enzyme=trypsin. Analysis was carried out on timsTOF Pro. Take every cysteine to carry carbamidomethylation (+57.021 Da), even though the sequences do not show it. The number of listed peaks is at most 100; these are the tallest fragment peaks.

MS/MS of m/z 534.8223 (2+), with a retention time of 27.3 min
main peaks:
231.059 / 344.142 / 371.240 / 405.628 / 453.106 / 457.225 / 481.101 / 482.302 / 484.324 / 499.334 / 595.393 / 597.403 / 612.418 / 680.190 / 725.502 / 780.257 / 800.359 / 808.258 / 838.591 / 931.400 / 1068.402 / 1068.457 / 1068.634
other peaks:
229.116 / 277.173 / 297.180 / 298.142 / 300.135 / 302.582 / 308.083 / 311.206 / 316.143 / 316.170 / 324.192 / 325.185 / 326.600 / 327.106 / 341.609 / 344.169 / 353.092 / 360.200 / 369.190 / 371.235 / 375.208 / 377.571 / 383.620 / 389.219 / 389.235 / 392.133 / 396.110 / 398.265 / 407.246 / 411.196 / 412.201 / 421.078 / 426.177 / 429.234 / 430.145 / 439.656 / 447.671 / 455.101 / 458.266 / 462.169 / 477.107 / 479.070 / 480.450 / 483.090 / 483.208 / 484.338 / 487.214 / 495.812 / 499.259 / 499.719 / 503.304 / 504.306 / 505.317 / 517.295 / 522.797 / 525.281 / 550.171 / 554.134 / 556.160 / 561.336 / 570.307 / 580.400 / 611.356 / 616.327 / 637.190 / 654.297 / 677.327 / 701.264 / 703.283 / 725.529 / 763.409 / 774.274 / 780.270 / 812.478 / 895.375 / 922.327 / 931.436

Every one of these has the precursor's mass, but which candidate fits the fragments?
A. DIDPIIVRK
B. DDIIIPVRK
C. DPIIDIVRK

B: DDIIIPVRK.

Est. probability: 0.99
Labelled peaks:
499.334,y4
612.418,y5
725.502,y6
838.591,y7
231.059,b2
344.142,b3
457.225,b4
570.307,b5
482.302,y4-NH3
595.393,y5-NH3
429.234,a4
1068.634,precursor
229.116,DI internal